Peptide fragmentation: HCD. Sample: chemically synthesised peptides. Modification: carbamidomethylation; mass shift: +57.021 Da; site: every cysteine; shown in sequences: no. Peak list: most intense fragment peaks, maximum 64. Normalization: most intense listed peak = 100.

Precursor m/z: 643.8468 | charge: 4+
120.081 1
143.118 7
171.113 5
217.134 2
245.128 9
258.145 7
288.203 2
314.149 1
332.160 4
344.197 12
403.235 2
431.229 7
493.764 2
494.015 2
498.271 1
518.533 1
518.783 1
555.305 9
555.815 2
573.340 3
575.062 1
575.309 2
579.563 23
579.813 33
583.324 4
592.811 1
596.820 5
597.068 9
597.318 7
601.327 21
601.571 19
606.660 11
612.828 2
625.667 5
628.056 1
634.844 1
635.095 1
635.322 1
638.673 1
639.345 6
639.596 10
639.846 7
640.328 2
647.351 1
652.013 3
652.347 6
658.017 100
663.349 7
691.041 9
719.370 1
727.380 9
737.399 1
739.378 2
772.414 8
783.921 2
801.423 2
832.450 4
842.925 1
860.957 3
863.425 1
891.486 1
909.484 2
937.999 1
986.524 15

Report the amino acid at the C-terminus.
R = arginine.

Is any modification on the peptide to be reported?
Modifications to report: none.

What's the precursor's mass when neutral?
Evaluating 4 × (m/z − 1.00728) gives 2571.358 Da.

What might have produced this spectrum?
GLSPFVPGPGPLQTDLHAQRSEIR
Posterior probability: 0.99

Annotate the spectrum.
| m/z | ion |
|---|---|
| 288.203 | y2 +IR |
| 612.828 | y10(2+) |
| 663.349 | y11(2+) +T |
| 727.380 | y12(2+) +Q |
| 783.921 | y13(2+) +L |
| 832.450 | y14(2+) +P |
| 860.957 | y15(2+) +G |
| 606.660 | y16(3+) +P |
| 937.999 | y17(2+) +G |
| 625.667 | y17(3+) |
| 986.524 | y18(2+) +P |
| 658.017 | y18(3+) |
| 691.041 | y19(3+) +V |
| 772.414 | y21(3+) +PF |
| 579.563 | y21(4+) |
| 801.423 | y22(3+) +S |
| 171.113 | b2 +GL |
| 258.145 | b3 +S |
| 909.484 | b10 |
| 583.324 | b6-H2O |
| 737.399 | b8-H2O |
| 143.118 | a2 |
| 639.345 | parent-H2O(4+) |
| 639.596 | parent-NH3(4+) |
| 217.134 | internal PF-CO |
| 245.128 | internal PF |
| 314.149 | internal SPF-H2O |
| 332.160 | internal SPF |
| 344.197 | internal PFV |
| 431.229 | internal SPFV |
| 498.271 | internal PFVPG |
| 120.081 | immonium F |
| 579.813 | y21(4+) iso1 |
| 639.846 | parent-NH3(4+) iso1 |